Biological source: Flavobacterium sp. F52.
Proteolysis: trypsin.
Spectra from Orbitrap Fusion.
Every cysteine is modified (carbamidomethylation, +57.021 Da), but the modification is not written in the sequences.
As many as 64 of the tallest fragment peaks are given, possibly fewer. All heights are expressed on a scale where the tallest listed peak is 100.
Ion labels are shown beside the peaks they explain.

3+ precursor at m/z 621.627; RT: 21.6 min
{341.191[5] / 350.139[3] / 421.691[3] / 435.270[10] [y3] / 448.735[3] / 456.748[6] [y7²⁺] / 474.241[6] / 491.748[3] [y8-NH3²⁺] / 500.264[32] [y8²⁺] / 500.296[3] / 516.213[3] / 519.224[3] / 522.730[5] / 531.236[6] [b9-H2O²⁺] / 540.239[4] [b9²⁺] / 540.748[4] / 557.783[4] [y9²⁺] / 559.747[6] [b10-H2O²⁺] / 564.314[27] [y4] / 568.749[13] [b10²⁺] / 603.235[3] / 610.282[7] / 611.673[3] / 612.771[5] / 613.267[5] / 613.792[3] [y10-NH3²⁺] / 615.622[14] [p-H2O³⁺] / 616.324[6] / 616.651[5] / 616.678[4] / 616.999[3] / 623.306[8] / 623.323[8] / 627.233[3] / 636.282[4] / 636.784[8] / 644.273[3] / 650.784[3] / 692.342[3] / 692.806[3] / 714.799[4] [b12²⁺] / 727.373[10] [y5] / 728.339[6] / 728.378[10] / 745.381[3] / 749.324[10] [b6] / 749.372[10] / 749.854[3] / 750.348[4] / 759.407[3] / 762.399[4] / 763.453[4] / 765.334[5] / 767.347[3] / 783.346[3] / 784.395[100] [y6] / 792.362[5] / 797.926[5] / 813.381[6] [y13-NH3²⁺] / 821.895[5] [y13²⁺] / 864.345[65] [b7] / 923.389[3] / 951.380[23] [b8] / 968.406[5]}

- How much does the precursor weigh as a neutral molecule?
  Result 1861.859 Da; calc: (m/z − 1.00728) × 3.

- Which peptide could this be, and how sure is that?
  GYQRDEDSKGYEIFR (confidence 99%)

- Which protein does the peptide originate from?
  3-methyl-2-oxobutanoate dehydrogenase (2-methylpropanoyl-transferring) (NU08_2756, A0A444VX33, Flavobacterium anhuiense), residues 239 to 253; the same sequence is also encoded elsewhere (other genes: 2).

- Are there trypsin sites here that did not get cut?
  Total missed: 2 (after R4 and K9).